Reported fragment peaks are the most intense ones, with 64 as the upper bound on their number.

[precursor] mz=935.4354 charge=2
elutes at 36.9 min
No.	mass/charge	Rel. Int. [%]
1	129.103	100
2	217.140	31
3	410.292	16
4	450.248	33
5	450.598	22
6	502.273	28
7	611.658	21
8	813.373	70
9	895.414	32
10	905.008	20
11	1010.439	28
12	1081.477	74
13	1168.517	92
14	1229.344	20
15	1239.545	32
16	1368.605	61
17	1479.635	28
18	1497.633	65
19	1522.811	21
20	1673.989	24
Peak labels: 217.140: a2, 450.248: y3, 502.273: b4, 813.373: y14(2+), 895.414: y7, 1010.439: y8, 1081.477: y9, 1168.517: y10, 1239.545: y11, 1368.605: y12, 1479.635: y13-18, 1497.633: y13
What it could be:
1. MLKEEASADMQADFQR, probability 99%
Formula: C77H124N22O28S2 | Precursor mass error: +8.9 ppm | Share of listed intensity explained: 70% | Organism: Homo sapiens

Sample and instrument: Sample organism: Homo sapiens. Digestion enzyme: trypsin. The fragmentation method was HCD.